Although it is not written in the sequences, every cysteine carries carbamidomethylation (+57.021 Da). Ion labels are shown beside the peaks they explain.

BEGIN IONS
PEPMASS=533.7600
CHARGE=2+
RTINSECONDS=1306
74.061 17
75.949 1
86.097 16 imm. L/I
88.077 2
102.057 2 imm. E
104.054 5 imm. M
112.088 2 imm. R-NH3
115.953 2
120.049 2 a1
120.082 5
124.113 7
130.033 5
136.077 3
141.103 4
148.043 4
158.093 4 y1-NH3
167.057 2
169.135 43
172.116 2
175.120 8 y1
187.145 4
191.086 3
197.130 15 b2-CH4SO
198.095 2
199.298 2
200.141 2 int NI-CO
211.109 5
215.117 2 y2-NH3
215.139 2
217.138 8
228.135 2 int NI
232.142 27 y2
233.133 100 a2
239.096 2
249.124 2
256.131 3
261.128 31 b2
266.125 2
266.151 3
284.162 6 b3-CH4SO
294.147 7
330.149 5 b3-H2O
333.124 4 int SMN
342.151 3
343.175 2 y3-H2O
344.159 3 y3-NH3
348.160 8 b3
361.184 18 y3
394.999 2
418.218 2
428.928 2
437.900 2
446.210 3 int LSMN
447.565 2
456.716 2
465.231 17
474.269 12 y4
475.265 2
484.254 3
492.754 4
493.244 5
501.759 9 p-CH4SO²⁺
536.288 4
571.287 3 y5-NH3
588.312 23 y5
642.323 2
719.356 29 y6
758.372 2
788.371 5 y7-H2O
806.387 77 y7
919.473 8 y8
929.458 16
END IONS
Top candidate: M[Oxidation]LSMNIEGR
Posterior probability: 99%
Modified residues: oxidation on M1
Formula: C42H75N13O15S2
Monoisotopic mass: 1065.4947 Da
Mass error: +10.1 ppm
Intensity explained: 67%
Bonds covered: 8 of 8
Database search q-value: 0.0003
Source protein: Nucleoprotein (NP, A0A6G9JWQ2)
Location: 484-492
Taxon: Influenza B
Observed mass: 1065.505 Da
Residues whose order the peaks leave open: none

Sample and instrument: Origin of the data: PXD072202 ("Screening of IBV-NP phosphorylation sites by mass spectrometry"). The study covers Influenza B virus and Influenza B virus (B/Yamanashi/61/2008). The sample: strain: B/Yamanashi/61/2008; extract: in-gel tryptic digest. Digest: trypsin. The instrument used was Q Exactive.